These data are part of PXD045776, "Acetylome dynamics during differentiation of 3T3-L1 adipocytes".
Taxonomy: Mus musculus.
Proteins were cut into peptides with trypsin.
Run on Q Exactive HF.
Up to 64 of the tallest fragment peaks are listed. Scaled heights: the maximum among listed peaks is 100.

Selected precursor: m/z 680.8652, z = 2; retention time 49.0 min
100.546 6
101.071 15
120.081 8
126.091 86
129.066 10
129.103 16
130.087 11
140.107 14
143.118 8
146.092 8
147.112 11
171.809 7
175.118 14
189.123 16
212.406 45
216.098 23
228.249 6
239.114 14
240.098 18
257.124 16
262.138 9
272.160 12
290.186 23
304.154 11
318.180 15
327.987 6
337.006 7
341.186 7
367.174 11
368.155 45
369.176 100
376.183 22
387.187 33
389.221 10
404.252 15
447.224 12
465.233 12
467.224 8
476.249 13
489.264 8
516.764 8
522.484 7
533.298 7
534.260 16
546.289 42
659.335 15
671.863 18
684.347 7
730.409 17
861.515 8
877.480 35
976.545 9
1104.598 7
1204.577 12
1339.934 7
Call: QQQVFK(+56.03)GLNDK
Confidence: high, 90%
Chemical formula: C60H97N17O19 | Theoretical neutral mass: 1359.7147 Da | Error: +0.9 ppm | Share of listed intensity explained: 37% | Bonds covered: 9 of 10 | Protein match: Trifunctional enzyme subunit alpha, mitochondrial (Hadha, Q8BMS1) | Peptide ends: one end was not made by the enzyme
Assignments: 101.071 (a1+); 120.081 (imm. F); 129.103 (y1-H2O+); 130.087 (y1-NH3+); 147.112 (y1+); 239.114 (b2-H2O+); 240.098 (b2-NH3+); 257.124 (b2+); 262.138 (y2+); 367.174 (b3-H2O+); 368.155 (b3-NH3+); 376.183 (y3+); 389.221 (int FK(+56.03)G); 467.224 (b4-NH3+); 489.264 (y4+); 546.289 (y5+); 671.863 (prec-H2O++); 730.409 (y6+); 877.480 (y7+); 976.545 (y8+); 1104.598 (y9+)